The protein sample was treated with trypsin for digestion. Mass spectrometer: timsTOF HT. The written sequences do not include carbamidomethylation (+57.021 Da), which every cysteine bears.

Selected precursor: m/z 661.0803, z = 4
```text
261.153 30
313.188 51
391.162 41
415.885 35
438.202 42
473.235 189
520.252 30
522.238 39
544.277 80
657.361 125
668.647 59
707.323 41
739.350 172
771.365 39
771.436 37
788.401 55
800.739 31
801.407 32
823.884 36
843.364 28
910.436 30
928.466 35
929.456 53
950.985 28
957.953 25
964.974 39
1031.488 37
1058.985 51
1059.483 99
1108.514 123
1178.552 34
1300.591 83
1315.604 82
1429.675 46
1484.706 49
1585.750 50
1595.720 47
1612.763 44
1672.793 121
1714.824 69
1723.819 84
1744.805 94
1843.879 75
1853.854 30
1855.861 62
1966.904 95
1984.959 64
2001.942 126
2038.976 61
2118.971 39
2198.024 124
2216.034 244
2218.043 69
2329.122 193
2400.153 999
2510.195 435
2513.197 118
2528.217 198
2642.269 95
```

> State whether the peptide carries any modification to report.
Negative.

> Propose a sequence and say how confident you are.
LQAIVDSAEKDGVHFDQMIAPDNK
Chance of being right: 0.99

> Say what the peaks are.
261.153	y2
313.188	b3
391.162	int. FDQ
473.235	y4
544.277	y5
657.361	y6
739.350	y20+++
771.365	y7-NH3
788.401	y7
957.953	y17++
1031.488	y9
1058.985	y19++
1059.483	y19++ 13C
1108.514	y20++
1178.552	y10
1315.604	y11
1714.824	y15
1843.879	y16
1984.959	b18
2001.942	y18
2198.024	y20-H2O
2216.034	y20
2329.122	y21
2400.153	y22
2510.195	y23-H2O
2528.217	y23

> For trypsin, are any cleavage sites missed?
1 missed, following K10.